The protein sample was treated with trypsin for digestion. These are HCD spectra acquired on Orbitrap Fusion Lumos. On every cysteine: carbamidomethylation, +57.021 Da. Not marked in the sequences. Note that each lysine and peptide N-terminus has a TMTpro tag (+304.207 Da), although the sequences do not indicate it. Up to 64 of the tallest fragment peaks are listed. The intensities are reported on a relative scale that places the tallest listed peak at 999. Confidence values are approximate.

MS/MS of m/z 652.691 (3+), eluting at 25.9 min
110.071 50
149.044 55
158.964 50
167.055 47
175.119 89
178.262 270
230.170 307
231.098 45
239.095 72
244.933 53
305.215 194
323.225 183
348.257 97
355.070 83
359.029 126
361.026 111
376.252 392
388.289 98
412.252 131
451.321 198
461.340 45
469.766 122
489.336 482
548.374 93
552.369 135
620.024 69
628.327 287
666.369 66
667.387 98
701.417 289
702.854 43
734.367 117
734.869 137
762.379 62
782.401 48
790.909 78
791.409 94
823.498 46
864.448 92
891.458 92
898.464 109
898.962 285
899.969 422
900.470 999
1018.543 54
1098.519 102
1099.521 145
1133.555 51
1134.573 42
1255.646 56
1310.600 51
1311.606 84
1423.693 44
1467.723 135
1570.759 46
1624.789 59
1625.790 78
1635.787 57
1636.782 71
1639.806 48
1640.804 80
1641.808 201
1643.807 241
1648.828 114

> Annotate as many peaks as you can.
451.321 y1+ +K | 552.369 y2+ +T | 823.498 y4+ +RD | 412.252 y4++ | 469.766 y5++ +D | 1255.646 y8+ +TSE | 628.327 y8++ | 1467.723 y10+ +PD | 734.367 y10++ | 790.909 y11++ +L | 376.252 b1+ +A | 489.336 b2+ +L | 701.417 b4+ +PD | 1018.543 b7+ +TSE | 702.854 b10++ +DRD | 782.401 y11-NH3++ | 348.257 a1+ | 461.340 a2+ | 305.215 whole tag | 734.869 y10++ 13C | 791.409 y11++ 13C

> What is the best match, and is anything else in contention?
ALPDTSEDRDTK
Estimated confidence: firm

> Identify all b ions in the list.
b1, b2, b4, b7 and b10.

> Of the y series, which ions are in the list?
y1, y2, y4, y5, y8, y10 and y11.

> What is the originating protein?
Striatin (Strn, O55106), residues 271 to 282.